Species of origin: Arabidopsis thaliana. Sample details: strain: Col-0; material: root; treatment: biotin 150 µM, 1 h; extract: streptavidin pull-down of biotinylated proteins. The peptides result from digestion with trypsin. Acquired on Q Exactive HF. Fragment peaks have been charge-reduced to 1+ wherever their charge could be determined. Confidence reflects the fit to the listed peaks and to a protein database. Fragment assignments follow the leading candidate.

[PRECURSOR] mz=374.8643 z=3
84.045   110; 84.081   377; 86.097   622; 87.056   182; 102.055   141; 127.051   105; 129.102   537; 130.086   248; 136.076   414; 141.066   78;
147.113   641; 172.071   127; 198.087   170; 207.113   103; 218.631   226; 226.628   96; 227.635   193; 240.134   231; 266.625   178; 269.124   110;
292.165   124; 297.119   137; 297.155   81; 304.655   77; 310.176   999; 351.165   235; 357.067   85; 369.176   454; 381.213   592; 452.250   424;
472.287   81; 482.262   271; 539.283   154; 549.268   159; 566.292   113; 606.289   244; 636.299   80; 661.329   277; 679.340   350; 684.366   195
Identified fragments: 84.045 (imm E-H2O), 84.081 (imm K-NH3), 86.097 (imm L/I), 87.056 (imm N), 102.055 (a1), 129.102 (y1-H2O), 130.086 (y1-NH3), 136.076 (imm Y), 147.113 (y1), 172.071 (int. GN), 226.628 (y4 2+), 240.134 (b2-H2O), 292.165 (y2-H2O), 310.176 (y2), 369.176 (b3-H2O), 381.213 (y3), 452.250 (y4), 482.262 (b4-H2O), 539.283 (b5-H2O), 549.268 (y5-NH3), 566.292 (y5), 606.289 (y6-NH3)
Putative peptide: EKELGNAAYK
Estimated confidence: 0.99
Could also be: none
PTMs: none; Error: -0.5 ppm; Explained intensity: 72%; Bonds covered: 5 of 9; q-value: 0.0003; Precursor neutral mass: 1121.571 Da; Order taken from the database: E1-G5